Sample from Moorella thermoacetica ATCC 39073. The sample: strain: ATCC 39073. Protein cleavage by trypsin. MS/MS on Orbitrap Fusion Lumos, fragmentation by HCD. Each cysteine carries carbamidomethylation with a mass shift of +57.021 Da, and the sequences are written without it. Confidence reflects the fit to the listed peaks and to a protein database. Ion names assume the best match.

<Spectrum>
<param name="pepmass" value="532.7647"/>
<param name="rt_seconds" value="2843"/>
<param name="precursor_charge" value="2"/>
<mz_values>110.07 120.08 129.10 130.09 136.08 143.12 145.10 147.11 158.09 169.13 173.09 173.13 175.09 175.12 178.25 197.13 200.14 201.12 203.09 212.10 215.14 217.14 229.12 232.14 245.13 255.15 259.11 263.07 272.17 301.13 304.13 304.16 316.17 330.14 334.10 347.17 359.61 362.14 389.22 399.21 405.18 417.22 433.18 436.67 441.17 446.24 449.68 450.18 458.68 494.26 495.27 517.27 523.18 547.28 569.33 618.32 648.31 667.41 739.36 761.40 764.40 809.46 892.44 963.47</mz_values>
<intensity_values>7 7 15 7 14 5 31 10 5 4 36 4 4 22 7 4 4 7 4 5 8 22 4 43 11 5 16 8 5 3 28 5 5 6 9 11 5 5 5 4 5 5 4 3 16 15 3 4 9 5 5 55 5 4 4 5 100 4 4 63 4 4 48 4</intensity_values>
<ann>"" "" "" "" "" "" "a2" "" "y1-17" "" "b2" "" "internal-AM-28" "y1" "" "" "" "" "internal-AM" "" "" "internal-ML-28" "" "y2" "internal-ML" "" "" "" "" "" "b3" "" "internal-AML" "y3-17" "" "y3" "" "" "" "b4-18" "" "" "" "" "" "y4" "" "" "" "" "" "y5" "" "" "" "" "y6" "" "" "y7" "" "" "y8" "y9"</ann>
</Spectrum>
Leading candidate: TAMLMAVDGR (confidence 99%)
Elemental formula: C43H77N13O14S2; Theoretical neutral mass: 1063.5154 Da; Cleavages seen: 9 of 9; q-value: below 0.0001; Measured neutral mass: 1063.515 Da; Order not shown by the fragments: none